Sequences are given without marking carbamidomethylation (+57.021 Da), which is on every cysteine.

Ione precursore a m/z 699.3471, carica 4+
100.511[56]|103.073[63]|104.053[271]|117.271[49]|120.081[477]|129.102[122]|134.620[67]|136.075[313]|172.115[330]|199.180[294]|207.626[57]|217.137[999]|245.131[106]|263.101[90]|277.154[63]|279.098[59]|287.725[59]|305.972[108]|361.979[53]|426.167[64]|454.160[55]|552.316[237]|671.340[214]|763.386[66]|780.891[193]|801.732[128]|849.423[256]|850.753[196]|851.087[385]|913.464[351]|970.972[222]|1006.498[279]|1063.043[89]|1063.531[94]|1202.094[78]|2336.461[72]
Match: MLFDYLADKHGFRQEYLDTLYR (90%)
Calculated mass: 2793.3585 Da; Mass error: +0.3 ppm; Explained intensity: 78%; Protein: Eukaryotic translation initiation factor 3 subunit E (EIF3E, P60228); Order not fixed by the main ion series: M1-L2, G11-D18, T19-R22
Fragment matches: 104.05: imm. M; 120.08: imm. F; 136.08: imm. Y; 217.14: a2; 245.13: b2; 263.10: int. FD; 277.15: int. YL; 279.10: int. DY; 426.17: int. FDY; 552.32: y4; 671.34: y16³⁺; 763.39: y18³⁺; 780.89: y12²⁺; 801.73: y19³⁺; 849.42: y13²⁺; 850.75: y20³⁺; 851.09: y20³⁺ iso1; 913.46: y14²⁺; 970.97: y15²⁺; 1006.50: y16²⁺; 1063.04: y17²⁺; 1202.09: y19²⁺

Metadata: The sample originates from Homo sapiens. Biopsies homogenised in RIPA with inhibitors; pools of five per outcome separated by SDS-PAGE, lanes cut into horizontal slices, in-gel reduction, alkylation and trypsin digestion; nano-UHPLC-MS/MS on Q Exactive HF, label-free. Recorded for this sample: run type: fraction series; material: kidney cortex biopsy, pooled; fraction: gel slice 14. The digestion used trypsin. The spectra were recorded on Q Exactive HF.